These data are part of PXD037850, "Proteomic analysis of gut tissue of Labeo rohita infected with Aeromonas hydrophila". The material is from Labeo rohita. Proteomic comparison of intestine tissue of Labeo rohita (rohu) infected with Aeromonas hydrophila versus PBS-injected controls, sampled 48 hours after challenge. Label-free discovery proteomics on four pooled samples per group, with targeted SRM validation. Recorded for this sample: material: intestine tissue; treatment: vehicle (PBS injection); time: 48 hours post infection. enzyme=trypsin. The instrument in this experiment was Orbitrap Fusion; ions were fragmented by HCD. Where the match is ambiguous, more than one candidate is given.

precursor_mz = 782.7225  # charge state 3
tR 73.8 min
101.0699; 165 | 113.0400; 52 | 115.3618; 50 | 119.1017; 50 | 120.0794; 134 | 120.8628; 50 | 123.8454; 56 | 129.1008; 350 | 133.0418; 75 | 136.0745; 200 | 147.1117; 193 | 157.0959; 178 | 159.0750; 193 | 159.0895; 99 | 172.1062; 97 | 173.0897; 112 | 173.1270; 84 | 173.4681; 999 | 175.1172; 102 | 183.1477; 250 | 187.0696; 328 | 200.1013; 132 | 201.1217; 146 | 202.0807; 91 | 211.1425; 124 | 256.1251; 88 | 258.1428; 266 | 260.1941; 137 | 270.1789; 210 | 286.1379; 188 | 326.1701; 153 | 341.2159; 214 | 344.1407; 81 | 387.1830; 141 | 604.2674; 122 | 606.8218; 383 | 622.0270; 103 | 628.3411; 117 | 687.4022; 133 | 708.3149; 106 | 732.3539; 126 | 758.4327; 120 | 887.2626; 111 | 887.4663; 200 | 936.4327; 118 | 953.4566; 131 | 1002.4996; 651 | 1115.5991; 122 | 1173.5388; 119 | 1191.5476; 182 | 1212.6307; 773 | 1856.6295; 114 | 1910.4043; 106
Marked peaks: 147.1117 y1 +K | 260.1941 y2 +L | 687.4022 y6 | 758.4327 y7 +A | 887.4663 y8 +E | 1002.4996 y9 +D | 1212.6307 y11 +PL | 606.8218 y11++ | 187.0696 b2 +GE | 286.1379 b3 +V | 387.1830 b4 +T | 129.1008 y1-H2O | 159.0750 a2 | 258.1428 a3 | 326.1701 int PLD | 101.0699 immonium Q | 133.0418 immonium C(cam)
Peptide: GEVTC(+57.02)SVTTAQPLDEANLAELK
Estimated confidence: very high, 99%
Not ruled out: none close
Modified residues: carbamidomethylation on C5; Molecular formula: C98H164N26O38S; Precursor error: +1.5 ppm; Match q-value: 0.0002; Source protein: ATP synthase peripheral stalk subunit OSCP, mitochondrial (ROHU_018661, A0A498NAQ8); Location: 134-155; Residues whose order the peaks leave open: G1-E2, C5-Q11, P12-L13, N17-E20